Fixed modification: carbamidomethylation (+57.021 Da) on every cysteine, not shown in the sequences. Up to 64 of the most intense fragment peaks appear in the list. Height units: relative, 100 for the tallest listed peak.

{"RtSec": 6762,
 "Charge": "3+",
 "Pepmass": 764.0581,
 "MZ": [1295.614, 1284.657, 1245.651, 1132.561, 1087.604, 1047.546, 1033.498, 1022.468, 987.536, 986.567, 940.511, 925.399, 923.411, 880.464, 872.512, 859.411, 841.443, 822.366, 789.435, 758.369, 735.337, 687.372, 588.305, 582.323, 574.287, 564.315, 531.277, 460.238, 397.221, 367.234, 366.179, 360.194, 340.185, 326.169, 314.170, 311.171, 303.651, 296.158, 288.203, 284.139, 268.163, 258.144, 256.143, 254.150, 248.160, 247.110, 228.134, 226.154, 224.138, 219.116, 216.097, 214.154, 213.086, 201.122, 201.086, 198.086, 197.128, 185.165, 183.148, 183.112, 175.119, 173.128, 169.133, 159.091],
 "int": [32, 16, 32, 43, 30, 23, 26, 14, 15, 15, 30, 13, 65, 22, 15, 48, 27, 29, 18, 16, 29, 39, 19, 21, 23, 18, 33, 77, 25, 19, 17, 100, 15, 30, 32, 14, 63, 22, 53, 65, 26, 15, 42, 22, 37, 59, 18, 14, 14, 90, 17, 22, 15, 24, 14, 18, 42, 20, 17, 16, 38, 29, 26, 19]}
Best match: M[Oxidation]VLVDLPGVINTVTSGM[Oxidation]APDTK
Confidence: 0.99
Modified residues: oxidation on M1 and oxidation on M17 | Chemical formula: C98H168N24O34S2 | Theoretical neutral mass: 2289.1596 Da | Precursor mass error: -3.1 ppm | Matched intensity: 45% | Bonds covered: 13 of 21 | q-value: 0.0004 | Source protein: Dynamin-like GTPase OPA1, mitochondrial (OPA1, O60313) | Location: 394-415 | Protein's organism: Homo sapiens | Neutral mass: 2289.152 Da | Order taken from the database: M1-V2, V4-D5, P7-G8, I10-T12, G16-M17, P19-D20, T21-K22
Matched peaks:
b2-CH4SO: 183.112
a2: 219.116
b2: 247.110
y2: 248.160
int PGV: 254.150
int LPG: 268.163
int DLP: 326.169
b3: 360.194
int LPGV: 367.234
y4: 460.238
y5: 531.277
b5: 574.287
int PGVINT: 582.323
b6: 687.372
y7: 735.337
y8-CH4SO: 758.369
y8: 822.366
b8: 841.443
y9-CH4SO: 859.411
y9: 923.411
b9: 940.511
y10: 1022.468

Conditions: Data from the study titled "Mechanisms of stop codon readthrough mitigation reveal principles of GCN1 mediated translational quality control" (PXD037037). The study covers Caenorhabditis elegans and Homo sapiens. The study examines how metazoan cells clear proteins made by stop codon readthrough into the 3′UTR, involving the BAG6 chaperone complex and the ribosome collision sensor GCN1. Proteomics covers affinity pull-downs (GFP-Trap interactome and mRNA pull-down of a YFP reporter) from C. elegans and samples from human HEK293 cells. Digestion was done with trypsin. Instrument = Q Exactive HF; fragmentation = HCD.